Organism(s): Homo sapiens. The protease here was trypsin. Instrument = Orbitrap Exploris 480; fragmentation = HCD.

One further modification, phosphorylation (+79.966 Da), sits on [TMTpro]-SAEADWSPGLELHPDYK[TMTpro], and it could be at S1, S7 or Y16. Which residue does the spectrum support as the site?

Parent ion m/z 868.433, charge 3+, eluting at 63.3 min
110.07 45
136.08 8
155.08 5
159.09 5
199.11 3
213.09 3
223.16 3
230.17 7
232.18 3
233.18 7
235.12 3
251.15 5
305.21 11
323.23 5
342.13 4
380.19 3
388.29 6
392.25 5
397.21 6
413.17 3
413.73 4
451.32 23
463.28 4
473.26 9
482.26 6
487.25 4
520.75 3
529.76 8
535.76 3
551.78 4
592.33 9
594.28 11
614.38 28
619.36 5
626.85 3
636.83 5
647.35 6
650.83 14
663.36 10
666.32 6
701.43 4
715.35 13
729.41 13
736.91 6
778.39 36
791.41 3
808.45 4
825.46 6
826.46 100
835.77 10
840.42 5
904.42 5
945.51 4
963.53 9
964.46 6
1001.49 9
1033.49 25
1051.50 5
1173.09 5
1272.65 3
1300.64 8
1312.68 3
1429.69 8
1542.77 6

It sits on S7: [TMTpro]-SAEADWS[Phospho]PGLELHPDYK[TMTpro]. Take b3 at 592.33, b4 at 663.36 and b5 at 778.39: this evidence fits S7 and not S1. Agreement with y2 at 614.38, y3 at 729.41 and y4 at 826.46 is found for S7 but not for Y16.

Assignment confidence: 0.99
What each peak is: 110.07 is Imm-H, 136.08 is Imm-Y, 155.08 is PG internal, 159.09 is Imm-W, 213.09 is PD internal, 223.16 is LH-CO internal, 235.12 is HP internal, 251.15 is LH internal, 305.21 is cleaved tag, 380.19 is ELH internal, 392.25 is b1, 397.21 is PGLE internal, 413.73 is y4^2+, 451.32 is y1, 463.28 is b2, 473.26 is y5-H2O^2+, 482.26 is y5^2+, 592.33 is b3, 614.38 is y2, 647.35 is PGLELH internal, 663.36 is b4, 729.41 is y3, 736.91 is y10^2+, 778.39 is b5, 808.45 is y4-H2O, 826.46 is y4, 835.77 is precursor-H3PO4^3+, 840.42 is b13-H3PO4^2+, 945.51 is y5-H2O, 963.53 is y5, 964.46 is b6, 1033.49 is b7-H3PO4, 1300.64 is b10-H3PO4, 1429.69 is b11-H3PO4, 1542.77 is b12-H3PO4